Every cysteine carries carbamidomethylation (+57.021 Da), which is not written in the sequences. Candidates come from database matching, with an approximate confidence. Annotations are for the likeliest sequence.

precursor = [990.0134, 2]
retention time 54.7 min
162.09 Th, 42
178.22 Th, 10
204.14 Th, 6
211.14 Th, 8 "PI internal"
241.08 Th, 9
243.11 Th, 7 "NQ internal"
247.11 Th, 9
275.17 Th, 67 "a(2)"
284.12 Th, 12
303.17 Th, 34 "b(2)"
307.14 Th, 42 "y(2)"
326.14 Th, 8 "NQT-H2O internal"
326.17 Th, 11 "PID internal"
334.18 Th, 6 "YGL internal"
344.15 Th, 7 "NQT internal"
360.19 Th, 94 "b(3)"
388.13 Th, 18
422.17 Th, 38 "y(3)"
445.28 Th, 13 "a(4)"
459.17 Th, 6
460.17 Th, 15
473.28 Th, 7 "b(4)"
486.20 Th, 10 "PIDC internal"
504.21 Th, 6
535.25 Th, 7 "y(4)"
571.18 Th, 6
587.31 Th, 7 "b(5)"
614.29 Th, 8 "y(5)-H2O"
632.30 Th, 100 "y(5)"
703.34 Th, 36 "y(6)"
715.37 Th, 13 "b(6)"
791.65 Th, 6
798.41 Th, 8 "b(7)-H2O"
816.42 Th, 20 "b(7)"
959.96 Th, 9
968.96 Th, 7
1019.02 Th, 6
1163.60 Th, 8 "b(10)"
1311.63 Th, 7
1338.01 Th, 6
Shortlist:
#1 (+26)-IYGLNQTFSLLAPIDCK, 0.90
Mods: an acetaldehyde adduct on the N-terminus
Matched intensity: 76%
Backbone bonds with an ion: 12 of 16
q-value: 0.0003
Species: Flavobacterium johnsoniae
Observed mass: 1978.012 Da
Stretches of unproven order: I1-Y2, F8-L10, C16-K17

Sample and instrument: Sample source (organism): Flavobacterium johnsoniae UW101. Experimental condition: strain: UW101; material: soluble fraction; extract: SDS-PAGE gel bands, trypsin digest. The enzyme used for digestion was trypsin. Instrument of acquisition: Orbitrap Fusion Lumos.